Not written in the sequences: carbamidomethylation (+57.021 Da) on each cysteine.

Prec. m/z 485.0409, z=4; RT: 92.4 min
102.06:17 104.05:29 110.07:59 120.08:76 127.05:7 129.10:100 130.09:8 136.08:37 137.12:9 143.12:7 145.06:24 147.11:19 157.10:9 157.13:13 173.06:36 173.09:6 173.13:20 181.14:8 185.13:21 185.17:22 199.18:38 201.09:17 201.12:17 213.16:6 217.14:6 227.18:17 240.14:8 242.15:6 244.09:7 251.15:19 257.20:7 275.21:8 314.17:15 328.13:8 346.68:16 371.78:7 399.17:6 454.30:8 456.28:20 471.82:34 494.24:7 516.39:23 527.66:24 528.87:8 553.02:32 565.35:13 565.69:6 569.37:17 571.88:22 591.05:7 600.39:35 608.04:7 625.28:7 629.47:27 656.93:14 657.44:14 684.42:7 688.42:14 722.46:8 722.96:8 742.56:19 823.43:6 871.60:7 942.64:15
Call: DGALHMIGSLAEILLKKK (prob. 99%)
Calculated mass: 1936.1180 Da | Mass error: +8.5 ppm | Share of listed intensity explained: 71% | Cleavages seen: 15 of 17 | Species: Homo sapiens | Residues whose order the peaks leave open: S9-L10, L15-K16
Assignments:
- y1, 147.11
- y2, 275.21
- y4, 516.39
- y5, 629.47
- y6, 742.56
- y6²⁺, 371.78
- y7, 871.60
- y8, 942.64
- y8²⁺, 471.82
- y10²⁺, 571.88
- y11²⁺, 600.39
- y12²⁺, 656.93
- y13²⁺, 722.46
- y14³⁺, 527.66
- y15³⁺, 565.35
- y17³⁺, 608.04
- y17⁴⁺, 456.28
- b2, 173.06
- b3, 244.09
- b5, 494.24
- b6, 625.28
- y1-H2O, 129.10
- y1-NH3, 130.09
- y2-H2O, 257.20
- a2, 145.06
- int AL-CO, 157.13
- int AE-CO, 173.09
- int SL-CO, 173.13
- int AL, 185.13
- int IL-CO, 199.18
- int AE, 201.09
- int SL, 201.12
- int IL, 227.18
- int GAL, 242.15
- int LH, 251.15
- int LAE, 314.17
- immonium E, 102.06
- immonium M, 104.05
- immonium H, 110.07
- y12²⁺ iso1, 657.44
- y13²⁺ iso1, 722.96

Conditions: Origin (species): Homo sapiens. Sample details: extract: whole proteome; method: triplex SILAC (light/medium/heavy), basic reversed-phase fractionation, Q Exactive; silac mix: light DMSO, medium lenalidomide 1 uM, heavy lenalidomide 10 uM; fraction: 15. Digest: trypsin. The method of fragmentation was HCD.